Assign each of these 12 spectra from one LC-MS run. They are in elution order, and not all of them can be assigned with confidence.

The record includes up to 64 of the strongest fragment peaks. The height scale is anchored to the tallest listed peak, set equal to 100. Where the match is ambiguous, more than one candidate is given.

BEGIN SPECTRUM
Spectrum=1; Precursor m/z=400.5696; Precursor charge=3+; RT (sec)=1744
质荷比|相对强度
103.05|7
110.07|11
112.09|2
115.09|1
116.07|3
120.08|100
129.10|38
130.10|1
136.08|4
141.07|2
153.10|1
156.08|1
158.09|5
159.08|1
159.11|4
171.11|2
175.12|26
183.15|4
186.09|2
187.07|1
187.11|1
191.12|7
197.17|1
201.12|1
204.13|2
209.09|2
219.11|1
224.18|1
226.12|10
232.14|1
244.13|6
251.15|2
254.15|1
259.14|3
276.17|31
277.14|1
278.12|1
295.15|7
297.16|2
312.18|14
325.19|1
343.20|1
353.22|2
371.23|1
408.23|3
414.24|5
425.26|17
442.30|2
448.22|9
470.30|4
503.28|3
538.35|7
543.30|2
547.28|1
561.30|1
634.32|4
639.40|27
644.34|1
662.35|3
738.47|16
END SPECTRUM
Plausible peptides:
  FADKVTIIHR 99%
Molecular formula: C55H90N16O14
Error: +3.9 ppm
Observed mass: 1198.687 Da
What each peak is:
110.07	imm H
112.09	imm R-NH3
120.08	imm F
158.09	y1-NH3
159.08	internal AD-CO
175.12	y1
187.07	internal AD
191.12	a2
201.12	internal VT
219.11	b2
244.13	internal DK
251.15	internal IH
295.15	y2-NH3
312.18	y2
343.20	internal DKV
408.23	y3-NH3
414.24	internal ADKV
425.26	y3
442.30	internal KVTI
538.35	y4
543.30	b5-H2O
561.30	b5
639.40	y5
644.34	b6-H2O
662.35	b6
738.47	y6
Likely co-fragmented peptide: KIEVVSVGDTR (3+), giving y2 276.17, b3 371.23, y4 448.22, b4 470.30, y6 634.32

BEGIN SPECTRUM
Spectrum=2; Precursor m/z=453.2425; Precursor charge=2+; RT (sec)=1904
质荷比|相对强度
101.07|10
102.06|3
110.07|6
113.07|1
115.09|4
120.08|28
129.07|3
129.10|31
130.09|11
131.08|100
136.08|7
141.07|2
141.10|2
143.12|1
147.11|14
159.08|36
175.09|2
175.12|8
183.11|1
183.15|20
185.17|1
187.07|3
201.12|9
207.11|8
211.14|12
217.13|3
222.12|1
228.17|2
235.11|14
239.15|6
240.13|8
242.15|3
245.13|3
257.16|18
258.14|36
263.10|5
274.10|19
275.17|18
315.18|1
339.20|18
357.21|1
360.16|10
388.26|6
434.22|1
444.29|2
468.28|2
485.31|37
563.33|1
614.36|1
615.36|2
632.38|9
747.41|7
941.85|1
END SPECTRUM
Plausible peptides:
  SADFPIQK 99%
Molecular formula: C41H64N10O13
Error: +5.5 ppm
Observed mass: 904.470 Da
What each peak is:
101.07	imm Q
120.08	imm F
129.10	y1-H2O
130.09	y1-NH3
131.08	a2
141.07	b2-H2O
147.11	y1
159.08	b2
183.15	internal PI-CO
187.07	internal AD
211.14	internal PI
217.13	internal FP-CO
235.11	internal DF-CO
242.15	internal IQ
245.13	internal FP
257.16	y2-H2O
258.14	y2-NH3
263.10	internal DF
274.10	b3
275.17	y2
339.20	internal PIQ
360.16	internal DFP
388.26	y3
468.28	y4-NH3
485.31	y4
615.36	y5-NH3
632.38	y5
747.41	y6

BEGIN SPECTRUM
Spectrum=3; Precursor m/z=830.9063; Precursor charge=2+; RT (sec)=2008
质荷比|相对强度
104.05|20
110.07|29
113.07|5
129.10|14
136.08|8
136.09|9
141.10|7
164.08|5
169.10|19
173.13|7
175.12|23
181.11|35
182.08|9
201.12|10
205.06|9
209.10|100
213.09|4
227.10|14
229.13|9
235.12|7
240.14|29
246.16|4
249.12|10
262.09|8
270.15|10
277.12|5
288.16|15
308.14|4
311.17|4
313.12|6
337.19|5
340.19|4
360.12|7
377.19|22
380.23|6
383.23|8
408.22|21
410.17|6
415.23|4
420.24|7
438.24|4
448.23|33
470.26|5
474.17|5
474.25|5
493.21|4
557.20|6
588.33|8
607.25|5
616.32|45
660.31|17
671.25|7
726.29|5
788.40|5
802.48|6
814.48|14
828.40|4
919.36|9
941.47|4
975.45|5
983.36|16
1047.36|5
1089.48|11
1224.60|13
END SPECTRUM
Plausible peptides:
  EFAPELADKPAC(+57.02)GGAK 60%
Observed mass: 1659.798 Da
What each peak is:
129.10	y1-H2O
201.12	y2-NH3
249.12	a2
277.12	b2
660.31	y7
788.40	y8
Likely co-fragmented peptide: HAPAAPAPDM(+15.99)GGM(+15.99)GGMY (2+), giving y1 182.08, b2 209.10, y2 313.12, b4 377.19, b5 448.23, b7 616.32, b9 828.40, y10 1047.36, b12 1089.48

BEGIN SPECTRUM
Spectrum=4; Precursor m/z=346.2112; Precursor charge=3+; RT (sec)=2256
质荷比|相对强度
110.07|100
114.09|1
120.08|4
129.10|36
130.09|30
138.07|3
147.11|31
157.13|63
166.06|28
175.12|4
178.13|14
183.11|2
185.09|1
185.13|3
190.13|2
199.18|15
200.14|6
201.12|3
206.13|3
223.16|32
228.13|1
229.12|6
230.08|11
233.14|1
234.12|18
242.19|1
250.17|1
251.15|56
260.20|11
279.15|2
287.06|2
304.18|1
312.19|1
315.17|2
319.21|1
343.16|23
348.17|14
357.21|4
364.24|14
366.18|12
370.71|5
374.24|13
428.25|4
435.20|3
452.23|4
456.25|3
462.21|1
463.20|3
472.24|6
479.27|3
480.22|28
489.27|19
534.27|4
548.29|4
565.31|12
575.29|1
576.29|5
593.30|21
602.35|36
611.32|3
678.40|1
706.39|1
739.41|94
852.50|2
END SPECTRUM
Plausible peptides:
  AIIHLDNLK 99%
Molecular formula: C47H81N13O13
Error: +3.9 ppm
Observed mass: 1035.612 Da
What each peak is:
110.07	imm H
129.10	y1-H2O
130.09	y1-NH3
147.11	y1
157.13	a2
185.13	b2
200.14	internal NL-CO
201.12	internal LD-CO
223.16	internal IH-CO
228.13	internal NL
229.12	internal LD
230.08	internal DN
242.19	y2-H2O
251.15	internal IH
260.20	y2
343.16	internal LDN
357.21	y3-NH3
364.24	internal IIH
366.18	internal HLD
374.24	y3
456.25	internal LDNL
472.24	y4-NH3
479.27	internal IHLD
480.22	internal HLDN
489.27	y4
602.35	y5
739.41	y6
852.50	y7

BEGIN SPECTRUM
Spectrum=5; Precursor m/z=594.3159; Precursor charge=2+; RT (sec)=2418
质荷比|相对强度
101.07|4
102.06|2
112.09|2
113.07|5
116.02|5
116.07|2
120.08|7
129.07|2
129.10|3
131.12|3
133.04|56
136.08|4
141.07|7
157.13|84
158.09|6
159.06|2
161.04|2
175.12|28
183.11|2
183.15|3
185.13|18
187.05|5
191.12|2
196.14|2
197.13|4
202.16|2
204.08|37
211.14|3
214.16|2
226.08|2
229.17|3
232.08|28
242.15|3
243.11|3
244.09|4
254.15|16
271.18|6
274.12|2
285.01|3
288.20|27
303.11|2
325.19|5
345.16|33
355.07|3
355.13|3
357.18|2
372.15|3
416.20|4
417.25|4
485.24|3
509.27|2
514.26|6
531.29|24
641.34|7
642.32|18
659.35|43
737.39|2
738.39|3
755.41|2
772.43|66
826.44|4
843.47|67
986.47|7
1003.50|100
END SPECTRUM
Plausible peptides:
  AIC(+57.02)ALQNELR 99%
Molecular formula: C49H86N16O16S
Error: +3.7 ppm
Observed mass: 1186.617 Da
What each peak is:
101.07	imm Q
102.06	imm E
112.09	imm R-NH3
133.04	imm C(cam)
157.13	a2
158.09	y1-NH3
175.12	y1
185.13	b2
204.08	internal C(+57.02)A-CO
214.16	internal LQ-CO
226.08	internal NE-H2O
232.08	internal C(+57.02)A
242.15	internal LQ
243.11	internal QN
244.09	internal NE
271.18	y2-NH3
274.12	internal IC(+57.02)
288.20	y2
345.16	b3
357.18	internal NEL
372.15	internal QNE
416.20	b4
417.25	y3
485.24	internal LQNE
514.26	y4-NH3
531.29	y4
641.34	y5-H2O
642.32	y5-NH3
659.35	y5
755.41	y6-NH3
772.43	y6
826.44	y7-NH3
843.47	y7
986.47	y8-NH3
1003.50	y8

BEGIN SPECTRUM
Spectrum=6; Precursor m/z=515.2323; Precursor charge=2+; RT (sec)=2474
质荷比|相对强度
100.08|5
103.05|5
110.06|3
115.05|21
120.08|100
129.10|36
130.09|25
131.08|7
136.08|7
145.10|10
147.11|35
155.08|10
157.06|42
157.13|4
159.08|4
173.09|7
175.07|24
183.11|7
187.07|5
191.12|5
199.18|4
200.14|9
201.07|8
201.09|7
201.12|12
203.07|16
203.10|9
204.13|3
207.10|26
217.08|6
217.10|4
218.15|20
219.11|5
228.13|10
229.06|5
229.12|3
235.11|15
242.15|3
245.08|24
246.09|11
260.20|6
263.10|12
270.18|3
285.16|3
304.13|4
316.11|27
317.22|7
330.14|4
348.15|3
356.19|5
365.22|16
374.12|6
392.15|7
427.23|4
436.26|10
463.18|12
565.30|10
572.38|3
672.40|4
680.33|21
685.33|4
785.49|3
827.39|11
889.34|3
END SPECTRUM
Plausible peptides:
  SDFDEAFAK 99%
Molecular formula: C46H64N10O17
Error: +4.8 ppm
Observed mass: 1028.450 Da
What each peak is:
120.08	imm F
129.10	y1-H2O
130.09	y1-NH3
147.11	y1
173.09	internal EA-CO
175.07	a2
191.12	internal AF-CO
200.14	y2-H2O
201.09	internal EA
201.12	y2-NH3
203.07	b2
217.08	internal DE-CO
218.15	y2
219.11	internal AF
235.11	internal DF-CO
245.08	internal DE
263.10	internal DF
316.11	internal DEA
330.14	internal EAF-H2O
348.15	internal EAF
365.22	y3
392.15	internal FDE
436.26	y4
463.18	internal FDEA
565.30	y5
680.33	y6
827.39	y7

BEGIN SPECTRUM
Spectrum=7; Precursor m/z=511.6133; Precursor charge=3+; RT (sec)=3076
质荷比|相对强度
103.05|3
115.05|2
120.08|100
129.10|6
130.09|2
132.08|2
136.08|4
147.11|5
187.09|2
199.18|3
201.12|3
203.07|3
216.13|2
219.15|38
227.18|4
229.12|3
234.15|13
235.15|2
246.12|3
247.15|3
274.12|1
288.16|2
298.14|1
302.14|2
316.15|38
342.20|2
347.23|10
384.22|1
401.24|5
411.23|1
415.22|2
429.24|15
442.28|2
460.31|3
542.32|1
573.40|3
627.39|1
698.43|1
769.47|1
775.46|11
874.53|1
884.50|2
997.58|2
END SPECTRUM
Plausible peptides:
  SWYVIDAAGKPLGR 90%
Molecular formula: C71H109N19O19
Error: +2.2 ppm
Observed mass: 1531.818 Da
What each peak is:
136.08	imm Y
246.12	a2
274.12	b2
442.28	y4
627.39	y6
698.43	y7
769.47	y8
884.50	y9
997.58	y10
Likely co-fragmented peptide: FVSDLLISK (2+), giving y1 147.11, y2 234.15, b2 247.15, y3 347.23, y4 460.31, y5 573.40, y7 775.46, y8 874.53

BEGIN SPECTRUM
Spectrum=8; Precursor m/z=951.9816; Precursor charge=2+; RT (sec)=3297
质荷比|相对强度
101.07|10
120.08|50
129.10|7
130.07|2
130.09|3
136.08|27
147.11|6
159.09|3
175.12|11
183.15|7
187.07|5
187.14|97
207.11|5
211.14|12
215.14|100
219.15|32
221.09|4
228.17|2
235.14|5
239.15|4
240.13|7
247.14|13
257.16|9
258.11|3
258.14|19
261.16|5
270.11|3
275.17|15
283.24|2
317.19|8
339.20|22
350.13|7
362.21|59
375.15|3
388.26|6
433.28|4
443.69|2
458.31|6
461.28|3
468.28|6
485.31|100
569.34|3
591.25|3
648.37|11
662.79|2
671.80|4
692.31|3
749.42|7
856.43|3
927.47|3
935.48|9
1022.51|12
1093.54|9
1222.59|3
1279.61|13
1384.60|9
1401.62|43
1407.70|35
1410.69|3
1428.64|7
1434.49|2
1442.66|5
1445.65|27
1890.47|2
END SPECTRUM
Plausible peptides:
  TIFVYGEASGETYPLQK 99%
Molecular formula: C88H131N19O28
Error: +4.0 ppm
Observed mass: 1901.949 Da
What each peak is:
101.07	imm Q
120.08	imm F
129.10	y1-H2O
130.09	y1-NH3
136.08	imm Y
147.11	y1
183.15	internal PL-CO
187.07	internal GE
187.14	a2
211.14	internal PL
215.14	b2
219.15	internal FV-CO
221.09	internal YG
247.14	internal FV
257.16	y2-H2O
258.11	internal GEA
258.14	y2-NH3
261.16	internal IF
275.17	y2
339.20	internal PLQ
350.13	internal YGE
362.21	b3
375.15	internal SGET
388.26	y3
433.28	a4
461.28	b4
468.28	y4-NH3
485.31	y4
648.37	y5
749.42	y6
935.48	y8
1022.51	y9
1093.54	y10
1222.59	y11
1279.61	y12
1442.66	y13

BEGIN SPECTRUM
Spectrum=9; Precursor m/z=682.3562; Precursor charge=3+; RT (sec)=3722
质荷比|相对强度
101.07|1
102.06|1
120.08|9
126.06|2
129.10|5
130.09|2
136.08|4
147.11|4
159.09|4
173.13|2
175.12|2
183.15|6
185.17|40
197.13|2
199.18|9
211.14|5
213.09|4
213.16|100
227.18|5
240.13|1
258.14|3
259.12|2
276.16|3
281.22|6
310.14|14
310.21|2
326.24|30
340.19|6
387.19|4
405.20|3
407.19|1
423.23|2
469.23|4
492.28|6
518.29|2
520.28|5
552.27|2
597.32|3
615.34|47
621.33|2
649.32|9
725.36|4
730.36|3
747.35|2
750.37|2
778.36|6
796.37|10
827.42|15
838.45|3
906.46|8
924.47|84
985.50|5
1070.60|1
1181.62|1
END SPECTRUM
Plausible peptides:
  ELRPNDLFITVGAGDNWK 90%
Molecular formula: C92H141N25O28
Error: +4.4 ppm
Observed mass: 2044.047 Da
What each peak is:
102.06	a1
120.08	imm F
129.10	y1-H2O
130.09	y1-NH3
147.11	y1
159.09	imm W
240.13	b4-NH3 2+
310.14	y5 2+
725.36	b6
747.35	y7
838.45	b7
985.50	b8
1181.62	b10-H2O
Likely co-fragmented peptide: VLLIPPDPLEEK (2+), giving b2 213.16, y2 276.16, b3 326.24, y3 405.20, y4 518.29, y5 615.34, y6 730.36, y7 827.42, y8 924.47

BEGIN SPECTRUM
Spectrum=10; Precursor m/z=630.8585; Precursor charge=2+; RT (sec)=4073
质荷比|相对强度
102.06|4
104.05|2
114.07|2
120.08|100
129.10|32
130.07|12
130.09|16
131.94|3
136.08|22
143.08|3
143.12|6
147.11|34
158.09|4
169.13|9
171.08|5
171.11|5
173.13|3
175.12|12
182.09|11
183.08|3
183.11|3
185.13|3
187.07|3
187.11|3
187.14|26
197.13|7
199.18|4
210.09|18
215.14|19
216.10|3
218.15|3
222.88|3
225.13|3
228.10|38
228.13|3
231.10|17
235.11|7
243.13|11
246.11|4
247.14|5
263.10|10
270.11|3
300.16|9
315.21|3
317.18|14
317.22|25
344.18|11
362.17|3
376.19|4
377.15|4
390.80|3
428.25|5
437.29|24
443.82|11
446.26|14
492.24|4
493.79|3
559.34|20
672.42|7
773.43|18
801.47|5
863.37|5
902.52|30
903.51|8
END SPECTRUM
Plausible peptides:
  TEKETILDAIK 95%
Molecular formula: C55H97N13O20
Error: +4.1 ppm
Observed mass: 1259.702 Da
What each peak is:
102.06	imm E
129.10	y1-H2O
130.09	y1-NH3
147.11	y1
231.10	b2
300.16	internal LDA
344.18	internal ETI
428.25	y4-H2O
446.26	y4
559.34	y5
672.42	y6
902.52	y8

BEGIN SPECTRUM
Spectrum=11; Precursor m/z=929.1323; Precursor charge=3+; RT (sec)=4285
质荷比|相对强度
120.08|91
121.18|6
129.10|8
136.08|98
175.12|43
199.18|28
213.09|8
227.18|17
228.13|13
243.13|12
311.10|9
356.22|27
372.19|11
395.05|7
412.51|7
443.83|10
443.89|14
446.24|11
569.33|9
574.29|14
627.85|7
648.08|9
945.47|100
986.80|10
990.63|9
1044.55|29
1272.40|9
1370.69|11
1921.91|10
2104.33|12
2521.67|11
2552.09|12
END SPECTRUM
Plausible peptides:
  IIELNVTDPDGTFYYVGNTVQVGDR 90%
Molecular formula: C124H189N31O42
Error: +5.2 ppm
Observed mass: 2784.375 Da
What each peak is:
120.08	imm F
136.08	imm Y
175.12	y1
199.18	a2
213.09	internal DP
227.18	b2
228.13	internal LN
243.13	internal IE
356.22	b3
372.19	internal VGNT
446.24	y4
574.29	y5
945.47	y9
1044.55	y10
1370.69	y12

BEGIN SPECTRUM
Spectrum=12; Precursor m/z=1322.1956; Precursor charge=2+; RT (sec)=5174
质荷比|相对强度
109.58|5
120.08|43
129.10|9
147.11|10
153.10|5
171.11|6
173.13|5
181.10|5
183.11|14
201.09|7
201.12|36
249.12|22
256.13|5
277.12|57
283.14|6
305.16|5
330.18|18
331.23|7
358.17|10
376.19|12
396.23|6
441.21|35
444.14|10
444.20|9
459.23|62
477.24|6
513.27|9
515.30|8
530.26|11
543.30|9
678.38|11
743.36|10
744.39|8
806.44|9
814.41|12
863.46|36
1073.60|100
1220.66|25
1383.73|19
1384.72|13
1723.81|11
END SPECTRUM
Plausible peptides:
  EFVTVATGPTSGIYFPIGGAFAEALK 90%
Molecular formula: C125H187N27O36
Error: +5.1 ppm
Observed mass: 2642.377 Da
What each peak is:
120.08	imm F
129.10	y1-H2O
147.11	y1
171.11	internal VA
173.13	internal VT-CO
183.11	internal VT-H2O
201.09	internal AE
201.12	internal VT
249.12	a2
256.13	internal TGP
277.12	b2
331.23	y3
358.17	b3-H2O
376.19	b3
396.23	internal PIGGA
459.23	b4-H2O
477.24	b4
678.38	y6
806.44	y8
863.46	y9
1073.60	y11
1220.66	y12
1383.73	y13

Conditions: The sample was digested using trypsin. Spectrometer: Q Exactive.